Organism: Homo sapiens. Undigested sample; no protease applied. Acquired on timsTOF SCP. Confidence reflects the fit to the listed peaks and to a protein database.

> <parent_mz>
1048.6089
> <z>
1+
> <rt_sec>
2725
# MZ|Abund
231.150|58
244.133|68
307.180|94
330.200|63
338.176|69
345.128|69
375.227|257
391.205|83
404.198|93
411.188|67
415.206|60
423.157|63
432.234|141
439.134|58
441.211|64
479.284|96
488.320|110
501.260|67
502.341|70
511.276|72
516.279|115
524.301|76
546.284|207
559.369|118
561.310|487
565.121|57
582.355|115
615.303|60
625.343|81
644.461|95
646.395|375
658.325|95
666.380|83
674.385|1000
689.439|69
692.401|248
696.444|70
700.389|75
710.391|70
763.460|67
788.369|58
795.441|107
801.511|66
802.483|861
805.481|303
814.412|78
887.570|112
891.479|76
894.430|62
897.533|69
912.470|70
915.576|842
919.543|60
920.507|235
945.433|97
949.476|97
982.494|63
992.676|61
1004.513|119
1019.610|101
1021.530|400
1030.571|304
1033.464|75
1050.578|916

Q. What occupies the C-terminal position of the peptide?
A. Aspartate (D).

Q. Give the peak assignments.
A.
375.227,y3 +KLD
488.320,y4 +I
692.401,y6 +GF
805.481,y7 +I
920.507,y8 +D
244.133,b2 +KD
561.310,b5 +IGF
674.385,b6 +I
802.483,b7 +K
915.576,b8 +L
897.533,b8-H2O
646.395,a6
887.570,a8
1030.571,precursor-H2O
502.341,int(FIKL)

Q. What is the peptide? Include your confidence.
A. KDIGFIKLD 0.99

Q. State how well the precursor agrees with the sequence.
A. The m/z should be 1048.6037 in theory, so the error is +4.9 ppm.

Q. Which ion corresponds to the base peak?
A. For m/z 674.385, the assignment is b6: the first 6 residues (KDIGFI), charge 1+.